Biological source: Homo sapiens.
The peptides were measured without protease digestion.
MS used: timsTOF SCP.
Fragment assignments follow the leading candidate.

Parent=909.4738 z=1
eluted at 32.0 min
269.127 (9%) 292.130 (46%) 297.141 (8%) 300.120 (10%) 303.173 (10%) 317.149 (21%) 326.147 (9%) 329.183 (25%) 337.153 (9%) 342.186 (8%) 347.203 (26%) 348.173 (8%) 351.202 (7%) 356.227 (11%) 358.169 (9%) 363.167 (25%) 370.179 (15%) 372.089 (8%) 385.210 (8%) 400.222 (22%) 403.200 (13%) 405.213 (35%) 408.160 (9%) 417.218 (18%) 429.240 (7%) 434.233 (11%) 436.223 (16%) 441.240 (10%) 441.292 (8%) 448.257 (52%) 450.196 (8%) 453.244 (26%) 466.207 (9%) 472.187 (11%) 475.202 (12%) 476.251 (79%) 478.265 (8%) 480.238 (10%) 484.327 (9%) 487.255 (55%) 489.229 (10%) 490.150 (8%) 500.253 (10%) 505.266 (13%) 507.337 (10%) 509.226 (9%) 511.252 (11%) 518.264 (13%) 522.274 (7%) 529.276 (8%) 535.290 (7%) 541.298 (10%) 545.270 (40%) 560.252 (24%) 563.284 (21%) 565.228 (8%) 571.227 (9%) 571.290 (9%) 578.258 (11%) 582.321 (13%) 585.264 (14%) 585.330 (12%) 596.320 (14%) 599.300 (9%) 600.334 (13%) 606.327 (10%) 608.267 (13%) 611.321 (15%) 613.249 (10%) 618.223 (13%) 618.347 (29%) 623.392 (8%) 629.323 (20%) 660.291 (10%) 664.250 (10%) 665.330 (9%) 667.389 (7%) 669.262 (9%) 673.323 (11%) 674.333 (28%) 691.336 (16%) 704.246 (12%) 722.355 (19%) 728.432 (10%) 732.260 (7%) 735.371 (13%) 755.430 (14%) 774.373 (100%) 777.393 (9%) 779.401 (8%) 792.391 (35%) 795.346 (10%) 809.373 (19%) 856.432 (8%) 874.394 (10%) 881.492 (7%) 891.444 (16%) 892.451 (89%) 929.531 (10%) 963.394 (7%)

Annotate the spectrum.
y4	434.233
y5	505.266
y6	618.347
b3	292.130
b4	405.213
b5	476.251
b6	563.284
b7	691.336
b8	792.391
y3-H2O	329.183
y5-H2O	487.255
y6-H2O	600.334
b6-H2O	545.270
b7-H2O	673.323
b8-H2O	774.373
a5	448.257
a6	535.290
parent-NH3	892.451
internal SQT	317.149
internal IASQ	400.222

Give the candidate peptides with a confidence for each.
GAYIASQTV [0.99]

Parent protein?
Proteasome subunit beta type-5 (PSMB5, P28074), residues 82 to 90.

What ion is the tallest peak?
The peak at m/z 774.373 is b8-H2O: the first 8 residues (GAYIASQT), charge 1+ after loss of water.

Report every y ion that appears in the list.
y4, y5 and y6.

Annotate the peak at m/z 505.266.
The peak at m/z 505.266 comes from y5, that is, the last 5 residues (ASQTV), charge 1+.